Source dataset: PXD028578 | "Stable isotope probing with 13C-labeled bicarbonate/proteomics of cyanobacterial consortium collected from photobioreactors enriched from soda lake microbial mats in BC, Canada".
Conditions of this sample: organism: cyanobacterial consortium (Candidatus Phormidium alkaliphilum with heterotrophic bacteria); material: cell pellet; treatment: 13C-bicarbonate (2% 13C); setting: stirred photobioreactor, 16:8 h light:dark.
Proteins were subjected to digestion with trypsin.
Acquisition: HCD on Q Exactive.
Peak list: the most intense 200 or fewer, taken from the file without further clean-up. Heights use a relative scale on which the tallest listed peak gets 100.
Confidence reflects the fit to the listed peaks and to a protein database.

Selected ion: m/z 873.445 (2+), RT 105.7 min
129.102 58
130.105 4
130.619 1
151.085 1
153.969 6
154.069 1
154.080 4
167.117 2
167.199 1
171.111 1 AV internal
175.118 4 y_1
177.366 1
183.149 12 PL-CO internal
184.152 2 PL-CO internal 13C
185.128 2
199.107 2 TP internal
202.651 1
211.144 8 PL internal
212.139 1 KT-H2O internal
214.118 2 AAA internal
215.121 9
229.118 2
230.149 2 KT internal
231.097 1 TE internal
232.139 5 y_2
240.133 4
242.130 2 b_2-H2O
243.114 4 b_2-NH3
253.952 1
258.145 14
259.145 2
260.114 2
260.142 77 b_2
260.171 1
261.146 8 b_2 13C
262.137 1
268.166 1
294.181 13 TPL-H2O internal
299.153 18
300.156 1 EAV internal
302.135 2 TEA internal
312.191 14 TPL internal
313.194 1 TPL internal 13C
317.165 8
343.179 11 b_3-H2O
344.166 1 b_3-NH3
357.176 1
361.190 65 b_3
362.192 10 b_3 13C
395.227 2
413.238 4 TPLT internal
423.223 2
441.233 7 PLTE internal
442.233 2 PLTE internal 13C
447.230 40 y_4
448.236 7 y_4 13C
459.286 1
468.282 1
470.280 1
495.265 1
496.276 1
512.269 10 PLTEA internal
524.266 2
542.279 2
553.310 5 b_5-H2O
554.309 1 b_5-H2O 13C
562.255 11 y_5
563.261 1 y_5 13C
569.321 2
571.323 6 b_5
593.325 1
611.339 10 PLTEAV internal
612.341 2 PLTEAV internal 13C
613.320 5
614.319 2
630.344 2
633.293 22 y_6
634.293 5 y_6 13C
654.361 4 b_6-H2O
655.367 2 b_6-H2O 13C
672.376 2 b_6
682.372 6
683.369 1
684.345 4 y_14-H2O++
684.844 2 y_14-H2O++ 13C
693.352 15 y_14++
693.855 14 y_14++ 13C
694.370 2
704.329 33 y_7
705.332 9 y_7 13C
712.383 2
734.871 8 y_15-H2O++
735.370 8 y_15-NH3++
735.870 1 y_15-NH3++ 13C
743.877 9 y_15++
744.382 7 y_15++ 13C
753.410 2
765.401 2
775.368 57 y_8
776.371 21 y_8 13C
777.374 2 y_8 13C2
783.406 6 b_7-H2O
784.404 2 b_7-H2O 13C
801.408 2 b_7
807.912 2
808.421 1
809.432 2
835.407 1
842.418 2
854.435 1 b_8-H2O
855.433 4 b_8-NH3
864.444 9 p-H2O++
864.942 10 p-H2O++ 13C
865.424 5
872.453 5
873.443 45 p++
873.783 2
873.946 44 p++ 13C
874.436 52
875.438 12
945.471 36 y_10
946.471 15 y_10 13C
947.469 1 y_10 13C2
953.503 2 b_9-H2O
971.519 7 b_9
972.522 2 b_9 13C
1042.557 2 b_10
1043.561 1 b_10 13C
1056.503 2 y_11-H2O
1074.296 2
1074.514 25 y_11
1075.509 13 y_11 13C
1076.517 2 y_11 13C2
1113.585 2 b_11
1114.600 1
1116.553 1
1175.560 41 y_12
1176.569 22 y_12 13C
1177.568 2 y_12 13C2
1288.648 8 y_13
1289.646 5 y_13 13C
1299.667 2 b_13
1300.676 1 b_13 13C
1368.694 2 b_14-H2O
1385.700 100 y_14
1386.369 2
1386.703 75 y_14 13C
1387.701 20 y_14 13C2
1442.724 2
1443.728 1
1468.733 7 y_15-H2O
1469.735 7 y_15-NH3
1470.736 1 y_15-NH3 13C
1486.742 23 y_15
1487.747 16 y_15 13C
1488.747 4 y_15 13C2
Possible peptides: {"MKTPLTEAVAAADSQGR": 0.99}
Calculated mass: 1744.8778 Da
Matched intensity: 81%
Backbone bonds with an ion: 13 of 16
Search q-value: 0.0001
Stretches of unproven order: M1-K2, A8-V9, S14-Q15